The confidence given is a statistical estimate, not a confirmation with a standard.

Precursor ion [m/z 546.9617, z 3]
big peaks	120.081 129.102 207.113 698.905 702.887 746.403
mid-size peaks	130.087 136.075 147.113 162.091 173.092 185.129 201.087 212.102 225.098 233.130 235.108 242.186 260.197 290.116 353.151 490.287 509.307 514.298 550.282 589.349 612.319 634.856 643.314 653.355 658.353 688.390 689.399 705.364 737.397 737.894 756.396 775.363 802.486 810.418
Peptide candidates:
1) FSVSRTEDKVTELK	99%
Modified residues: none | Calculated mass: 1637.8625 Da | Precursor error: +0.5 ppm | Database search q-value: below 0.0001 | Source protein: Serine/threonine-protein kinase WNK1 (Wnk1, P83741) | Position in protein: 1953-1966 | Measured neutral mass: 1637.863 Da
Labelled peaks: 120.081 Imm-F; 129.102 y1-H2O; 130.087 y1-NH3; 147.113 y1; 207.113 a2; 235.108 b2; 242.186 y2-H2O; 260.197 y2; 490.287 y4; 653.355 y11^2+; 702.887 y12^2+; 737.397 y13-H2O^2+; 737.894 y13-H2O^2+ iso1; 746.403 y13^2+

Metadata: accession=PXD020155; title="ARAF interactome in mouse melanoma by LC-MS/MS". Sample from Mus musculus. Protease: trypsin. Which instrument and fragmentation? Q Exactive HF-X and HCD.